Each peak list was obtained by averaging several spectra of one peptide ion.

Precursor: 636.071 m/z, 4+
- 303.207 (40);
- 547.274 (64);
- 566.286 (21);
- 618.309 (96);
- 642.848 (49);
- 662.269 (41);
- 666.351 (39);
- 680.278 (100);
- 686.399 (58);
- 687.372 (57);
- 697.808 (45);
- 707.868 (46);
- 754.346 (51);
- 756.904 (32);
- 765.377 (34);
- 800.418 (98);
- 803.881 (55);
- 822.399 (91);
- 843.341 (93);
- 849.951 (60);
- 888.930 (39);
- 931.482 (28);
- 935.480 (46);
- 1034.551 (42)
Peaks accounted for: 680.28 b6; 800.42 y14²⁺; 618.31 y5; 843.34 b7; 822.40 y7; 547.27 y4; 849.95 y15²⁺; 803.88 b14²⁺; 754.35 b13²⁺; 642.85 y11²⁺; 935.48 y8; 697.81 b12²⁺; 1034.55 y9; 662.27 b6-H2O; 303.21 y2; 888.93 b16²⁺; 765.38 y6; 756.90 y13²⁺; 931.48 y16²⁺
ID: KEYGDSYVSVEHLVLGFAEDKR - 99%
Formula: C114H173N29O37
Monoisotopic mass: 2540.2547 Da
Matched intensity: 83%
Backbone bonds with an ion: 13 of 21

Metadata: The sample was prepared from Zea mays. Precursors were fragmented using CID.